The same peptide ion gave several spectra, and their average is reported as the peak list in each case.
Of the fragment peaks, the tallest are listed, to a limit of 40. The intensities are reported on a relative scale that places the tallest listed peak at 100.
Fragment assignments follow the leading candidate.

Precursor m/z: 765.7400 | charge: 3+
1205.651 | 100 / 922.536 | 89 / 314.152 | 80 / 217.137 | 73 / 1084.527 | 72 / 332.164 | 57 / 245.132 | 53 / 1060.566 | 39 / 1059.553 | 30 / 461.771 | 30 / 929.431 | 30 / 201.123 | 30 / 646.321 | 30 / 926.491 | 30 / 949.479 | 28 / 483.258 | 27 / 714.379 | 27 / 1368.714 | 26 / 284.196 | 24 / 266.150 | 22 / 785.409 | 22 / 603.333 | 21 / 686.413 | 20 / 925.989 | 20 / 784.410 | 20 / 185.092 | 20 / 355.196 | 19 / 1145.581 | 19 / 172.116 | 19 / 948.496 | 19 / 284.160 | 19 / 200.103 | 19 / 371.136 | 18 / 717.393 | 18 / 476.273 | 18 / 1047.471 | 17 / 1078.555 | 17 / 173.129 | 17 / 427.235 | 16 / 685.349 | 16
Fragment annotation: 476.27 is y4; 922.54 is y8; 461.77 is y8 2+; 1205.65 is y11 +PAD; 603.33 is y11 2+; 1368.71 is y12 +Y; 784.41 is y14 2+ +AQ; 925.99 is y17 2+ +PSV; 245.13 is b2 +ML; 332.16 is b3 +S; 314.15 is b3-H2O; 427.24 is b4-H2O; 217.14 is a2; 173.13 is int(LS-CO); 185.09 is int(PS); 200.10 is int(AQ); 201.12 is int(LS); 266.15 is int(PSV-H2O); 284.16 is int(PSV); 355.20 is int(PSVA); 483.26 is int(PSVAQ); 646.32 is int(PSVAQY); 926.49 is y17 2+ isotope
First choice: MLSLPSVAQYPADPHLVVTEK [high, 90%]
Mods: none | Formula: C104H167N25O31S | Bond coverage: 8 of 20 | Order not shown by the fragments: M1-L2, P5-V7, A8-Q9, P11-D13, P14-V17, V18-K21

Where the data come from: Species of origin: Mus musculus. Peptides were fragmented with HCD.